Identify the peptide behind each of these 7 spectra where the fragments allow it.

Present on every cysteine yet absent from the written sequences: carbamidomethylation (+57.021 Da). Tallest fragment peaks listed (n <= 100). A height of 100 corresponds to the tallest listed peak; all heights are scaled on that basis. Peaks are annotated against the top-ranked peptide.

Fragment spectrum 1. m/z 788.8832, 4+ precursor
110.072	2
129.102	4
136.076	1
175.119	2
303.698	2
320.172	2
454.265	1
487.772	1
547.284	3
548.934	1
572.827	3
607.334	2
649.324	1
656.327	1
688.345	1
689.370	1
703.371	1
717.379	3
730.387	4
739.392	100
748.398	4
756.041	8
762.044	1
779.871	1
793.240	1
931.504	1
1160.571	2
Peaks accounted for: no assignments
Match: none found

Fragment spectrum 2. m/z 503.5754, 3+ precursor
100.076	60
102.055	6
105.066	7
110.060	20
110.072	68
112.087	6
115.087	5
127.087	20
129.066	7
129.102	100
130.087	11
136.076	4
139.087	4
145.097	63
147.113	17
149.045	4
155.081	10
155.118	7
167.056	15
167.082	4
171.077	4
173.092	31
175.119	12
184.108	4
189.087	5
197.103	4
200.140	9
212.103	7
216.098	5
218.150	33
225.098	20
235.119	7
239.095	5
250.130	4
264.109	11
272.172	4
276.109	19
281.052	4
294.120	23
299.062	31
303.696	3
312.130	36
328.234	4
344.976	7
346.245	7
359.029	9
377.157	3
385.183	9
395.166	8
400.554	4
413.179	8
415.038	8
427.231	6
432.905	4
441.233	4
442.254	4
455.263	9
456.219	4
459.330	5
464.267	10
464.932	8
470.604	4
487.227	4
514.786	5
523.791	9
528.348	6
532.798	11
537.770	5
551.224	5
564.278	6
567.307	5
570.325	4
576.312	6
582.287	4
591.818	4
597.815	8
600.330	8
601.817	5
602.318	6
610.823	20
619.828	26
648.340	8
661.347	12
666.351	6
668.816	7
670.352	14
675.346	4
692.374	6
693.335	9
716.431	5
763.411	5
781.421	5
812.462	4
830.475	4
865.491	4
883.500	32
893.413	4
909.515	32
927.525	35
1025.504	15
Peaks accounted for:
110.072 → imm. H
129.102 → y1-18
130.087 → y1-17
145.097 → a2
147.113 → y1
155.081 → b2-18
173.092 → b2
200.140 → y2-18
218.150 → y2
294.120 → internal SSH-18
312.130 → internal SSH
328.234 → y3-18
346.245 → y3
413.179 → internal TSSH
456.219 → y8-17(2+)
459.330 → y4
464.267 → y9-98(2+)
528.348 → y5-98
532.798 → y10-98(2+)
576.312 → y11-98(2+)
619.828 → y12-98(2+)
668.816 → y12(2+)
670.352 → y13-98(2+)
716.431 → y7-98
830.475 → y8-98
927.525 → y9-98
1025.504 → y9
Match: ATSSHPNSTS[+79.9663]LKAK (toss-up) or ATSSHPNS[+79.9663]TSLKAK (long shot) or ATSSHPNST[+79.9663]SLKAK (long shot)
Localization is not certain.

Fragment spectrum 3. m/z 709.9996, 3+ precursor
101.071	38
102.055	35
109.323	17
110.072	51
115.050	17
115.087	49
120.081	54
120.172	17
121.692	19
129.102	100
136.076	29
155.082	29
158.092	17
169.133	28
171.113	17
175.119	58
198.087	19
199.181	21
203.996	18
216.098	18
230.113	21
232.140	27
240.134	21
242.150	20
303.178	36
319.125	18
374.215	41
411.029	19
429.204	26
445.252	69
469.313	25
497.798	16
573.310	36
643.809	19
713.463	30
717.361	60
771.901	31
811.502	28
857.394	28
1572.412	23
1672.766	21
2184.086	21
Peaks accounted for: no assignments
Match: not identified

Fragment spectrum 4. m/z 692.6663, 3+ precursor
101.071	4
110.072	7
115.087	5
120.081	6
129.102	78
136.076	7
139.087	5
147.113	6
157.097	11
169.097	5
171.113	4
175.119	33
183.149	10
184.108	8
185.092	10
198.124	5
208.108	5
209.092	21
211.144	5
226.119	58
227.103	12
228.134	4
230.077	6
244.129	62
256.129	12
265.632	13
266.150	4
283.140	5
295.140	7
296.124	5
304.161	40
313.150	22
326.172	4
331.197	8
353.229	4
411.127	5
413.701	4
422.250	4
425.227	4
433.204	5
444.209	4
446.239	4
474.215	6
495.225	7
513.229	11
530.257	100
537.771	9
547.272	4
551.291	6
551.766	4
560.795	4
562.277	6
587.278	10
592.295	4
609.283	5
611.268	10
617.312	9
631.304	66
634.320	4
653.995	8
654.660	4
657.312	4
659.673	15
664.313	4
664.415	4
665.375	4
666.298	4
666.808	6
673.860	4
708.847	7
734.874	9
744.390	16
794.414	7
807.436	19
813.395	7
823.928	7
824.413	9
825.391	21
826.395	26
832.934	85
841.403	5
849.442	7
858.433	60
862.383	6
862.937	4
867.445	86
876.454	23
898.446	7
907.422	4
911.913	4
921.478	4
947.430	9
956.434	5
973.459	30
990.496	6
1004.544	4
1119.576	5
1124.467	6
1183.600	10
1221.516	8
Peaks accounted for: no assignments
Match: unknown

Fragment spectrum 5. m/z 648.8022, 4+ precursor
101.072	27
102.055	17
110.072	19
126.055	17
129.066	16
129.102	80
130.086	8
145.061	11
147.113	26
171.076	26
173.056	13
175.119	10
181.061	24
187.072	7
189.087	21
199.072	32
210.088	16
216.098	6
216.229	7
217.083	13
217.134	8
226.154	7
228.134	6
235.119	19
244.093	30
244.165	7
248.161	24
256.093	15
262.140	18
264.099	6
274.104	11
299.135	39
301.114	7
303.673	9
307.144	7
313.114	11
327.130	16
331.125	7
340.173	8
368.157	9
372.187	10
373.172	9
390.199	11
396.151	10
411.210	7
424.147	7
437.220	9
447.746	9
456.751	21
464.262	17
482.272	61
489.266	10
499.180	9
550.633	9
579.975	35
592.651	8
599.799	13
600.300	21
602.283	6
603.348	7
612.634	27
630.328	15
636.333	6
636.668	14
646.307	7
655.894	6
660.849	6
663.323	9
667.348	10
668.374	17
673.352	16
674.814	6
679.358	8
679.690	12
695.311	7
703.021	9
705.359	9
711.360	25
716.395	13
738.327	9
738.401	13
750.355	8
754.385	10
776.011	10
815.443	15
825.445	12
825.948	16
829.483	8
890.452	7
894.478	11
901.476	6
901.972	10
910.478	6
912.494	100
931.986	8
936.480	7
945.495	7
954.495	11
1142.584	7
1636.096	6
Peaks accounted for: no assignments
Match: unassigned

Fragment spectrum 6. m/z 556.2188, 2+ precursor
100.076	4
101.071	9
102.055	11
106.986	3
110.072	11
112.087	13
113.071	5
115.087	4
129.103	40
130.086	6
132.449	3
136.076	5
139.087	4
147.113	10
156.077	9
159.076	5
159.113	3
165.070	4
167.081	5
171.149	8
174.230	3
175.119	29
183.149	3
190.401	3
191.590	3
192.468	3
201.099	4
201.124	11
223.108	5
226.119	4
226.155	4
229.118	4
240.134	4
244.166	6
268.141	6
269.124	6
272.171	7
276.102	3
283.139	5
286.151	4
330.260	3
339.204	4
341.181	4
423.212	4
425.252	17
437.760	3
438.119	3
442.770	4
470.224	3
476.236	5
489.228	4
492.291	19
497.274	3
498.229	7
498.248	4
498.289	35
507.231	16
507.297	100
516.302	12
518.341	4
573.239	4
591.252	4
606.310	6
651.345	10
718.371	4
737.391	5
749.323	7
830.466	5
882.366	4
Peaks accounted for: no assignments
Match: none found

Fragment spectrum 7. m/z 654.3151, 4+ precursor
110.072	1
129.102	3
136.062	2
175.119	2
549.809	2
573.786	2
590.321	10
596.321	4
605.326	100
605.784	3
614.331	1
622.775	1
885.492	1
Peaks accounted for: no assignments
Match: unidentified

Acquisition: The material is from Homo sapiens. Instrument: Q Exactive HF.